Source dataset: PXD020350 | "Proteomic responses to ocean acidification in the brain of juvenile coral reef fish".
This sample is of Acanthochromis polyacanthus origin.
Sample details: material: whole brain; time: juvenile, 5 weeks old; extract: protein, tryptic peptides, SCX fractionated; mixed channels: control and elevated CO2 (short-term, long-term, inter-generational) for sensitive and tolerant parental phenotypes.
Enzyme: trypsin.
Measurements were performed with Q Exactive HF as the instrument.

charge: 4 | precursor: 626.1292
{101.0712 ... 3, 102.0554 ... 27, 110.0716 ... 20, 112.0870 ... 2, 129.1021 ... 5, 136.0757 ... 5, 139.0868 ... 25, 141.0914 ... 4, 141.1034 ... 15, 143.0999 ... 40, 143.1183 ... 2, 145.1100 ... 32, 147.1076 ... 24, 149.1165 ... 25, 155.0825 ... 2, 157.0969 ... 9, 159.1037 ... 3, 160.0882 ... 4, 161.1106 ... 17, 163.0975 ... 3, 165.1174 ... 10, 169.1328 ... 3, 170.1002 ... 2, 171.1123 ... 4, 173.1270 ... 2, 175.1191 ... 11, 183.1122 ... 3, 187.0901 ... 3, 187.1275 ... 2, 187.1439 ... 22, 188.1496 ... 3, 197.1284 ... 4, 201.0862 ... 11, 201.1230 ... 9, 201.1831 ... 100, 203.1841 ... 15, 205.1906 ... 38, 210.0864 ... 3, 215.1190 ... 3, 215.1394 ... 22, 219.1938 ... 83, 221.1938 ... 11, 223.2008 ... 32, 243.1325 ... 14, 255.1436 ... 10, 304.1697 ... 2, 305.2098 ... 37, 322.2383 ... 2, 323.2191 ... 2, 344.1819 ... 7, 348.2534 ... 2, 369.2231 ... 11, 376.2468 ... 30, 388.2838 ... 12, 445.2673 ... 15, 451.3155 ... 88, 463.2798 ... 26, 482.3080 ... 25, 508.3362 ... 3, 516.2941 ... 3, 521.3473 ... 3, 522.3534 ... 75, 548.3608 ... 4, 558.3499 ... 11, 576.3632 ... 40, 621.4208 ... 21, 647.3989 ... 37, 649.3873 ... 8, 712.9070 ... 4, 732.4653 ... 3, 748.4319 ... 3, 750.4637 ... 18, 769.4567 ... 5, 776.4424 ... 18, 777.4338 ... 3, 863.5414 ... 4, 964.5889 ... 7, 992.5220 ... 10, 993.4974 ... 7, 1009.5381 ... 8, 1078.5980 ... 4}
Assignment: (itraq8)-ASLAETDK(itraq8)ITLEVAK(itraq8)
Probability correct: 99%
Chemical formula: C90[13C]21H193N26[15N]3O34
Calculated monoisotopic mass: 2500.4880 Da
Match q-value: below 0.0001
Ion assignments: 102.0554 = imm(E), 305.2098 = cleaved tag, 344.1819 = internal TLE, 348.2534 = a1, 376.2468 = b1, 445.2673 = b2-H2O, 451.3155 = y1, 463.2798 = b2, 522.3534 = y2, 558.3499 = b3-H2O, 576.3632 = b3, 621.4208 = y3, 647.3989 = b4, 712.9070 = b8++, 750.4637 = y4, 769.4567 = b9++, 776.4424 = b5, 863.5414 = y5, 964.5889 = y6, 992.5220 = b7